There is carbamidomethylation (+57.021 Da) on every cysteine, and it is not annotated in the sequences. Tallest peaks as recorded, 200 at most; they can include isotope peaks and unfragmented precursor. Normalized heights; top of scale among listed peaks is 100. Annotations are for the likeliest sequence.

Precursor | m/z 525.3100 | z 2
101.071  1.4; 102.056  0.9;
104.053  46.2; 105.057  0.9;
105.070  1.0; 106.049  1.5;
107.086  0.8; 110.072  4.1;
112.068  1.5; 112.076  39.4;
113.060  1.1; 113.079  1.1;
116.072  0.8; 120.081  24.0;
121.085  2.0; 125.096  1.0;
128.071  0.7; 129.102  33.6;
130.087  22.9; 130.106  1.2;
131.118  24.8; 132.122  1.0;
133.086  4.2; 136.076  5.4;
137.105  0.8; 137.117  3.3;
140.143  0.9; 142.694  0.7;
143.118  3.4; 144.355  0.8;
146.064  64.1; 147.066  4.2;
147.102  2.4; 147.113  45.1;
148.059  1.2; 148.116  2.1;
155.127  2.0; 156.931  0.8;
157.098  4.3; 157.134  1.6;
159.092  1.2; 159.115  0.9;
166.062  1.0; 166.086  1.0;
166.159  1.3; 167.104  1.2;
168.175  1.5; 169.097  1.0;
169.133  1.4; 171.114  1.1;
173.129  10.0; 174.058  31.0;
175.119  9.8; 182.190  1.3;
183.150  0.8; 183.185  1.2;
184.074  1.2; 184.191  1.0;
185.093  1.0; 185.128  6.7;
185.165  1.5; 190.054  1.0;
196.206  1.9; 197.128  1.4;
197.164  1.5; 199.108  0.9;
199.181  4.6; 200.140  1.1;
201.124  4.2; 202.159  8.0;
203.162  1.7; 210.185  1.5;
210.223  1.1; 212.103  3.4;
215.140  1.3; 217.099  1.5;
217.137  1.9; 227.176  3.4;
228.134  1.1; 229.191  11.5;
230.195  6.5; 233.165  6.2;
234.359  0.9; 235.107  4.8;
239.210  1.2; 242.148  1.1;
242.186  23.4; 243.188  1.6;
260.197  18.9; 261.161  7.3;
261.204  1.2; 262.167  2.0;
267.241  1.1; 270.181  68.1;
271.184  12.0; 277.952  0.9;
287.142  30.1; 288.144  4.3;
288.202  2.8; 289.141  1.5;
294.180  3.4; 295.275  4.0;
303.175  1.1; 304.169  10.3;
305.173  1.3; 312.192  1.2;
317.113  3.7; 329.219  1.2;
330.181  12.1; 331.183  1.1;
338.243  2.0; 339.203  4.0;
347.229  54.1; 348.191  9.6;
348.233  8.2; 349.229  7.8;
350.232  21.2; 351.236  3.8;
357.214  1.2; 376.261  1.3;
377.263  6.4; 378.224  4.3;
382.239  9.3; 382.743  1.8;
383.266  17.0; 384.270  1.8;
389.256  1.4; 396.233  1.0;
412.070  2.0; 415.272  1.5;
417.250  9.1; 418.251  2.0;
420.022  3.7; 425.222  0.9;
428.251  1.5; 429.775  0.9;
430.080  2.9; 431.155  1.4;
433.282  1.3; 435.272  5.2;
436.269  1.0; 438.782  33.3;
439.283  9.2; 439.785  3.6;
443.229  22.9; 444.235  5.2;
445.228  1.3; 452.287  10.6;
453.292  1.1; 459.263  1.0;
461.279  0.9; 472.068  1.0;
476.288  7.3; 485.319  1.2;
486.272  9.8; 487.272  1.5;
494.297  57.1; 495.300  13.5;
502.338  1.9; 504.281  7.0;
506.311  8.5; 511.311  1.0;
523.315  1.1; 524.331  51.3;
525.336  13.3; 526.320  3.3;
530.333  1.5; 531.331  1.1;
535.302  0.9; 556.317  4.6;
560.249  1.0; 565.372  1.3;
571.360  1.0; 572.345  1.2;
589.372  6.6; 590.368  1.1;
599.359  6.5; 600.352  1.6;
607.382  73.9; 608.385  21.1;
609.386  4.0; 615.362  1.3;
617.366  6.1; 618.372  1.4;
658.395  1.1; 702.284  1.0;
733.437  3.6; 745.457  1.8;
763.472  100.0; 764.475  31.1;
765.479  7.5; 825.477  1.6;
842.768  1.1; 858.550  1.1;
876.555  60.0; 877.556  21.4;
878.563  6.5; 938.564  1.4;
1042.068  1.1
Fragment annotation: y1 (147.113), y2 (260.197), y3 (347.229), y4 (494.297), y5 (607.382), b1 (174.058), b2 (287.142), y1-18 (129.102), y1-17 (130.087), y2-18 (242.186), y3-18 (329.219), y4-18 (476.288), y5-18 (589.372), y7-18 (858.550), a1 (146.064), int. SL-28 (173.129), int. SL (201.124), int. FS-18 (217.099), int. LF-28 (233.165), int. FS (235.107), int. LF (261.161), int. LFS-18 (330.181), int. LFS (348.191), int. LFSL (461.279), imm(M) (104.053), imm(F) (120.081), imm(M) 13C (105.057), imm(F) 13C (121.085), y1-18 13C (130.106), a1 13C (147.066), y1 13C (148.116), y2-18 13C (243.188), int. LF 13C (262.167), b2 13C (288.144), int. LFS-18 13C (331.183), y3 13C (348.233), y4 13C (495.300), y5 13C (608.385), y5 13C2 (609.386)
Best candidate: (ac)-MLRLFSLK (firm, 99%)
PTMs: acetylation on the N-terminus | Formula: C49H84N12O11S | Precursor mass error: -4.6 ppm | Matched intensity: 43% | Bonds covered: 7 of 7 | From protein: Olfactory receptor 51V1 (OR51V1, Q9H2C8) | Location: 312-319 | Taxon: Homo sapiens | Observed mass: 1048.605 Da

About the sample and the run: The material is from Homo sapiens. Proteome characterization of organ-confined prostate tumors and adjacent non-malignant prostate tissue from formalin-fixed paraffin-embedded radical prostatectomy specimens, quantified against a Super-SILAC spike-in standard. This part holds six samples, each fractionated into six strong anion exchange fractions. Sample conditions: material: prostate tissue, FFPE radical prostatectomy; method: Super-SILAC spike-in standard, Q Exactive; extract: whole cell protein extract, FASP digest, SAX fractionation. The enzyme used for digestion was trypsin. Ions fragmented via HCD.